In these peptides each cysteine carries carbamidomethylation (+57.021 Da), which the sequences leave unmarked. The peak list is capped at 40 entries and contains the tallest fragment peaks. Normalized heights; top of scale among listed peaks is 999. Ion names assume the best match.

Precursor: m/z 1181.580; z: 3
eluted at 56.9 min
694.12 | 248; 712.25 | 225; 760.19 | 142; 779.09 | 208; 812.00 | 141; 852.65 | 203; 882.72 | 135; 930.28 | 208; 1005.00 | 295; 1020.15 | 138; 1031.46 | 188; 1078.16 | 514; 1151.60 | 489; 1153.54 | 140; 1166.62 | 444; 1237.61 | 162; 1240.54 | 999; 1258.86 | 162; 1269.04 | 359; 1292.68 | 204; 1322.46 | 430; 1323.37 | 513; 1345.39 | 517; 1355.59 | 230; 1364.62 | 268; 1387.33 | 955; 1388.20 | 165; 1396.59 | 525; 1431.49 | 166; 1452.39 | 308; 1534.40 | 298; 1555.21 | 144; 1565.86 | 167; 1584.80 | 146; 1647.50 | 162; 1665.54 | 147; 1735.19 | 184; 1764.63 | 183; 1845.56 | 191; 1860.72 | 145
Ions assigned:
| m/z | ion |
|---|---|
| 1240.54 | y11+ |
| 1387.33 | y12+ +F |
| 694.12 | y12++ |
| 1534.40 | y13+ +F |
| 1323.37 | y25++ |
| 1452.39 | b15+ |
| 1005.00 | b21++ |
| 1078.16 | b22++ +F |
| 1151.60 | b23++ +F |
| 1388.20 | y12+ iso1 |
Candidate: IAIEQAEAANAIEGAVLASDAFFPM(ox)NDSVEYAAK [weak]

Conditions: The analysed material came from Trichococcus patagoniensis. Conditions of this sample: strain: DSM 18806T; material: cells; treatment: growth at 30 °C; extract: French press lysate, in-gel tryptic digest; fraction: gel slice b. Protein cleavage by trypsin. Mass spectrometer: LTQ Orbitrap. Fragmentation method: CID. Expect fragment mass errors of up to 0.5 m/z.